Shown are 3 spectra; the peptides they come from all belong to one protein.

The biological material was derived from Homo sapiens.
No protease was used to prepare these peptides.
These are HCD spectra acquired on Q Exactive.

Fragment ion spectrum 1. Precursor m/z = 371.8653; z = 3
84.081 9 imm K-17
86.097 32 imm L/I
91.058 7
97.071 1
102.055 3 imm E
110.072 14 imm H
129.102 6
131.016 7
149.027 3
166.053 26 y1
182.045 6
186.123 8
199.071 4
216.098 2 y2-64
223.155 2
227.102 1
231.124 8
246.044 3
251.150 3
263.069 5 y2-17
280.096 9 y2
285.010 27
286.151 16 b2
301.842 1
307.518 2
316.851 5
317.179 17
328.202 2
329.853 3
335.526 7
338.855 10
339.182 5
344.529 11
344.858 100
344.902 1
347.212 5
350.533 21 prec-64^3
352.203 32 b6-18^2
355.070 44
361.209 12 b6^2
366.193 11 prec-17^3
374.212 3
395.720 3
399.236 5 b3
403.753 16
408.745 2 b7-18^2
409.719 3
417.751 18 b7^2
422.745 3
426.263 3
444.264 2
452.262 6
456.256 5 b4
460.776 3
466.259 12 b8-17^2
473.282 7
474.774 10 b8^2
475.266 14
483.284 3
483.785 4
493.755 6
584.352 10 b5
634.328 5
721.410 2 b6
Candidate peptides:
1. REIGKHINM[Oxidation]	very strong, 99%

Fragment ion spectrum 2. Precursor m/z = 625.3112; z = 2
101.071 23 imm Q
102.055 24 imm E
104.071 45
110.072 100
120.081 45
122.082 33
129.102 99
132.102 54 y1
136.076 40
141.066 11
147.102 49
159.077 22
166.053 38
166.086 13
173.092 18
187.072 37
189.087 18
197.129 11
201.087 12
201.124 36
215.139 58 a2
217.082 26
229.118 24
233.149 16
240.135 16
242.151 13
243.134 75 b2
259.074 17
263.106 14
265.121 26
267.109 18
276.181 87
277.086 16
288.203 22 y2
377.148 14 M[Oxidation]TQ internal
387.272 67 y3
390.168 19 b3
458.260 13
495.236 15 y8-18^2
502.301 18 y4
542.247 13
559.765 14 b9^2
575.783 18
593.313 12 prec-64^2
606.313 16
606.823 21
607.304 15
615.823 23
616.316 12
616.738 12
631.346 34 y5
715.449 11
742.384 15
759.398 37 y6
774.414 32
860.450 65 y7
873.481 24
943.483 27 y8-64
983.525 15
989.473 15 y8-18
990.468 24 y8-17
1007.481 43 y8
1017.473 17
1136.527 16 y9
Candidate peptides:
1. IEM[Oxidation]TQEDVRL	very strong, 99%

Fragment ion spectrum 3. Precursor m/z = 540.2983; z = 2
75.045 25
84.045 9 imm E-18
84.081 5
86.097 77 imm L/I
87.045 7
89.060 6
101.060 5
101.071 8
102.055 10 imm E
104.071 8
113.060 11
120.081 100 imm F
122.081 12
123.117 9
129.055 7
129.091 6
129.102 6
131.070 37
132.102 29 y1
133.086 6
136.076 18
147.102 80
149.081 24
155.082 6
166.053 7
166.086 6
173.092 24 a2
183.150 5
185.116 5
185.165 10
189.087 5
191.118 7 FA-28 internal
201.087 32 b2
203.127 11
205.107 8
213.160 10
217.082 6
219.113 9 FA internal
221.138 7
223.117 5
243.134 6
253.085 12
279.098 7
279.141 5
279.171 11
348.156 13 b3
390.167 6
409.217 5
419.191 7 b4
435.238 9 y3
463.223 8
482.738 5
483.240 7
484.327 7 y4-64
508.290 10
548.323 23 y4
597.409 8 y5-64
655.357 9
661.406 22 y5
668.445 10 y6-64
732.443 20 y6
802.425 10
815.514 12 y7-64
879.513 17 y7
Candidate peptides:
1. AEFAILRM[Oxidation]L	very strong, 99%

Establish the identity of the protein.
U5 small nuclear ribonucleoprotein 200 kDa helicase (SNRNP200, O75643).